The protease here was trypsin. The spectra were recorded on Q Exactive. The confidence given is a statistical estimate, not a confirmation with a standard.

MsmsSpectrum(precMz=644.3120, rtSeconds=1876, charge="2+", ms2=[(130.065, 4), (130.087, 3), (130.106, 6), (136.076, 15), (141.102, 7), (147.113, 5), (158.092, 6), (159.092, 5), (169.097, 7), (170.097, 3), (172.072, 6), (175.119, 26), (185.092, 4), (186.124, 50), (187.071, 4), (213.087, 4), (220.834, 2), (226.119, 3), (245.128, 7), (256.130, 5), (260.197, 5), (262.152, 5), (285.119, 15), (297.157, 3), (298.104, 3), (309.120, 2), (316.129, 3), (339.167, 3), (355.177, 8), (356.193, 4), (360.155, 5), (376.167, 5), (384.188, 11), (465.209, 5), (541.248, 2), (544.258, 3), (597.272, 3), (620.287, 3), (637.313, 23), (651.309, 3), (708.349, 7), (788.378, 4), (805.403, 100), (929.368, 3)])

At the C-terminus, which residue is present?
R, arginine.

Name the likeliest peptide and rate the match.
(-17.03)-QGEGKPAPFMSR
Confidence in the match: 0.99
Close rivals: none in contention

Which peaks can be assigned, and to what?
internal-PA-CO at 141.102, y1-NH3 at 158.092, internal-PA at 169.097, y1 at 175.119, internal-GK at 186.124, internal-GE at 187.071, internal-PF at 245.128, y2 at 262.152, b3 at 298.104, y3-NH3 at 376.167, b5-H2O at 465.209, internal-PAPFM at 544.258, y5-NH3 at 620.287, y5 at 637.313, b7 at 651.309, y6 at 708.349, y7-NH3 at 788.378, y7 at 805.403

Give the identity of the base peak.
The peak at m/z 805.403 comes from y7, that is, the last 7 residues (PAPFMSR), charge 1+.

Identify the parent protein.
Extracellular matrix protein 1 (ECM1, F6QYS3), residues 148 to 159.

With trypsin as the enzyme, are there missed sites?
Zero.

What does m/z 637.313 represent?
m/z 637.313, ion y5, the last 5 residues (PFMSR), charge 1+.